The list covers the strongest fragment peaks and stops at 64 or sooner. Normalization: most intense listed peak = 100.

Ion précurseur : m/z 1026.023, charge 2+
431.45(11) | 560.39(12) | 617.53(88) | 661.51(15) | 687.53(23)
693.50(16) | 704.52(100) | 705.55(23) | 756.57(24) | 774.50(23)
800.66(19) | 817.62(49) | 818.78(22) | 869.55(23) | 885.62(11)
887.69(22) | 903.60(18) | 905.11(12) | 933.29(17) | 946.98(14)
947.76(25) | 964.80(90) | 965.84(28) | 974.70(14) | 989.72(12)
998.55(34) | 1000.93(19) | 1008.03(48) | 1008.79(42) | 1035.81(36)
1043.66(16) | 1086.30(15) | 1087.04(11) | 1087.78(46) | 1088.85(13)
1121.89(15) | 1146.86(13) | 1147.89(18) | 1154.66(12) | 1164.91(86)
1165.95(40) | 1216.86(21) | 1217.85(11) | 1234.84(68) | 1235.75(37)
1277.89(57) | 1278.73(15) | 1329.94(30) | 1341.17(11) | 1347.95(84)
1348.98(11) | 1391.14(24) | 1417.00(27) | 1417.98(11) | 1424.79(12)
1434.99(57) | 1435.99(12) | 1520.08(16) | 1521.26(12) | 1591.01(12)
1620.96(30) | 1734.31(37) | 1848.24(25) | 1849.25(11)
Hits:
1. EISMAELLEAFLSGELNGK 99%
Share of listed intensity explained: 77%
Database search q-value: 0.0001
Neutral mass: 2050.031 Da
Annotated peaks: 431.45 = y4; 617.53 = y6; 661.51 = b6; 687.53 = y7-NH3; 704.52 = y7; 705.55 = y7 13C; 756.57 = b7-H2O; 774.50 = b7; 800.66 = y8-NH3; 817.62 = y8; 818.78 = y8 13C; 887.69 = b8; 905.11 = y17++; 947.76 = y9-NH3; 964.80 = y9; 965.84 = y9 13C; 1035.81 = y10; 1087.78 = b10; 1088.85 = b10 13C; 1146.86 = y11-H2O; 1147.89 = y11-NH3; 1164.91 = y11; 1165.95 = y11 13C; 1216.86 = b11-H2O; 1217.85 = b11-H2O 13C; 1234.84 = b11; 1235.75 = b11 13C; 1277.89 = y12; 1278.73 = y12 13C; 1329.94 = b12-H2O; 1347.95 = b12; 1348.98 = b12 13C; 1391.14 = y13; 1417.00 = b13-H2O; 1417.98 = b13-H2O 13C; 1434.99 = b13; 1435.99 = b13 13C; 1520.08 = y14; 1521.26 = y14 13C; 1591.01 = y15; 1620.96 = b15; 1848.24 = b17; 1849.25 = b17 13C

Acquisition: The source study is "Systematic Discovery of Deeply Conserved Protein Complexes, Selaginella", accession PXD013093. The sample is from Selaginella moellendorffii. Sample conditions: run type: fraction series; material: green tissue; extract: native protein extract, size exclusion chromatography; fraction: SEC fraction 26. The protease used was trypsin. Instrument of acquisition: Orbitrap Fusion Lumos. Fragments were measured at unit resolution, so match them within 0.5 m/z.